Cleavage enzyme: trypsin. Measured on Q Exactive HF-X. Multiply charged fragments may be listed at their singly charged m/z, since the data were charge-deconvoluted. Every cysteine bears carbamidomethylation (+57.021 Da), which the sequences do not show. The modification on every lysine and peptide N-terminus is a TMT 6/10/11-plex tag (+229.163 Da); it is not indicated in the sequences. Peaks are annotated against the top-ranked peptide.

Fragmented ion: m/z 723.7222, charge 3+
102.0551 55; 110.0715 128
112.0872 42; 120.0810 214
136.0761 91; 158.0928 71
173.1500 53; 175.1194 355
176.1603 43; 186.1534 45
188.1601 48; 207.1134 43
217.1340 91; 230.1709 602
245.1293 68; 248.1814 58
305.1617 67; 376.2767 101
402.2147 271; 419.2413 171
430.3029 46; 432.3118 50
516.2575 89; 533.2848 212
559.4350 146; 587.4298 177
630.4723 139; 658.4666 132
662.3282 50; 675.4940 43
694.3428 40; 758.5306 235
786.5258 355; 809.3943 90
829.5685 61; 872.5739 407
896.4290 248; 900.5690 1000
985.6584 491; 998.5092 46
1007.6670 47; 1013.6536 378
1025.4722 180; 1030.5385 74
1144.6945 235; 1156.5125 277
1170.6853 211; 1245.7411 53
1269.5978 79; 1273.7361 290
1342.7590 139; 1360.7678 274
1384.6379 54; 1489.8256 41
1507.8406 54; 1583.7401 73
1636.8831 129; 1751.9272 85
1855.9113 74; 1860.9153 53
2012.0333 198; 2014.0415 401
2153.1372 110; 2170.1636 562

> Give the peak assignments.
175.12 y1 +R, 419.24 y3 +PF, 533.28 y4 +N, 662.33 y5 +E, 809.39 y6 +F, 896.43 y7 +S, 1025.47 y8 +E, 1156.51 y9 +M, 1269.60 y10 +I, 587.43 b1 +K, 658.47 b2 +A, 786.53 b3 +Q, 900.57 b4 +N, 1013.65 b5 +I, 1144.69 b6 +M, 1273.74 b7 +E, 1360.77 b8 +S, 1507.84 b9 +F, 1636.88 b10 +E, 158.09 y1-NH3, 305.16 y2-NH3, 402.21 y3-NH3, 516.26 y4-NH3, 1342.76 b8-H2O, 1489.83 b9-H2O, 559.44 a1, 630.47 a2, 758.53 a3, 872.57 a4, 985.66 a5, 1245.74 a7, 217.13 internal-PF-CO, 245.13 internal-PF, 102.06 imm(E), 112.09 imm(R-NH3), 120.08 imm(F), 230.17 cleaved tag

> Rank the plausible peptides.
KAQNIMESFENPFR - very strong, 99%

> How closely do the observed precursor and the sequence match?
Compared with the calculated m/z (723.7224), the error amounts to -0.3 ppm.

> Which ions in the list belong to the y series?
y1, y3, y4, y5, y6, y7, y8, y9 and y10.